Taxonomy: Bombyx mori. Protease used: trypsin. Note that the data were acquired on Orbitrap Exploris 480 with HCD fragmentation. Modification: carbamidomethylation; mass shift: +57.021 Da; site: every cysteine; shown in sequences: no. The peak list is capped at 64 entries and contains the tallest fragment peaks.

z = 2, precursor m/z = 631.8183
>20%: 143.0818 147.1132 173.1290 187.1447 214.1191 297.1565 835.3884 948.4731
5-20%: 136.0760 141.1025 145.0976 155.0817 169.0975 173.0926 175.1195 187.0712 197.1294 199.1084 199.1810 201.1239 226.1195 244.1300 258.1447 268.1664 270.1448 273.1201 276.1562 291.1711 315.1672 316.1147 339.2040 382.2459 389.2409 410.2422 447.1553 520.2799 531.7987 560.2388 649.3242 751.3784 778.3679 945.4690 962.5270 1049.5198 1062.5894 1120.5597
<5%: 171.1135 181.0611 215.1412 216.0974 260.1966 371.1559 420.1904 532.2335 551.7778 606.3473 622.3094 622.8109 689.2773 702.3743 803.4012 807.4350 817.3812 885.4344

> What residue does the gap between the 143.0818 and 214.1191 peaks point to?
The step is 71.0373; alanine (A) has residue mass 71.0371 and matches it.

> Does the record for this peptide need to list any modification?
Modifications to report: none.

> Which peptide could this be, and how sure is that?
AAATIGEEMIEK
Confidence: high
Other possibilities: n/a

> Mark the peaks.
- b2+, 143.0818
- int. AT-CO, 145.0976
- y1+, 147.1132
- int. AT-H2O, 155.0817
- int. IG, 171.1135
- int. AT, 173.0926
- int. GE, 187.0712
- int. TI-CO, 187.1447
- int. TI-H2O, 197.1294
- b3+, 214.1191
- int. TI, 215.1412
- int. AAT-H2O, 226.1195
- int. AAT, 244.1300
- y2-H2O+, 258.1447
- y2+, 276.1562
- b4-H2O+, 297.1565
- b4+, 315.1672
- int. GEE, 316.1147
- y3+, 389.2409
- b5-H2O+, 410.2422
- int. GEEM, 447.1553
- y4+, 520.2799
- y10-H2O++, 551.7778
- precursor-H2O++, 622.8109
- y5+, 649.3242
- y6+, 778.3679
- y7-H2O+, 817.3812
- y7+, 835.3884
- y8+, 948.4731
- y9+, 1049.5198
- y10+, 1120.5597

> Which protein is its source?
Uncharacterized protein (A0A8R2R0R9), residues 148 to 159 (not unique: other genes encoding it, 5).